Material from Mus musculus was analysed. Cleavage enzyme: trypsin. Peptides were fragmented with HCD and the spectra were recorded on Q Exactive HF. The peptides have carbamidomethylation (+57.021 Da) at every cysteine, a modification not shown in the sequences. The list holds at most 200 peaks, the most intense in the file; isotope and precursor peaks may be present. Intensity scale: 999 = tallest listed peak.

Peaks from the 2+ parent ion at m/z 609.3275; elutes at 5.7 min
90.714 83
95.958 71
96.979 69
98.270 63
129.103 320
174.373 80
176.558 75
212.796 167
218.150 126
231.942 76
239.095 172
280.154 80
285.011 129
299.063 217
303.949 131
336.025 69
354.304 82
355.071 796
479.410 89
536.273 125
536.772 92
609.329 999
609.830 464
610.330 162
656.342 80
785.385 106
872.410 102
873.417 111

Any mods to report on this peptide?
None to report.

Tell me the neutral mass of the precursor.
First m/z − 1.00728, then × 2: 1216.640 Da.

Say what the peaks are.
609.329: prec^2
609.830: prec^2 iso1
129.103: y1-H2O
610.330: prec^2 iso2
218.150: y2
536.273: b9^2
873.417: b7 iso1
785.385: b6
872.410: b7
536.772: b9^2 iso1
656.342: b5

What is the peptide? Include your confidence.
* RQLEEESKAK | 99%

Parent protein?
Myosin-4 (Myh4, Q5SX39), residues 1321 to 1330 (not unique: other genes encoding it, 1).

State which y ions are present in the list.
y2.

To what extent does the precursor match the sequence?
We calculate m/z 609.3279, so the error is -0.6 ppm.

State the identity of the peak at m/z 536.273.
m/z 536.273: b9^2, the first 9 residues (RQLEEESKA), charge 2+.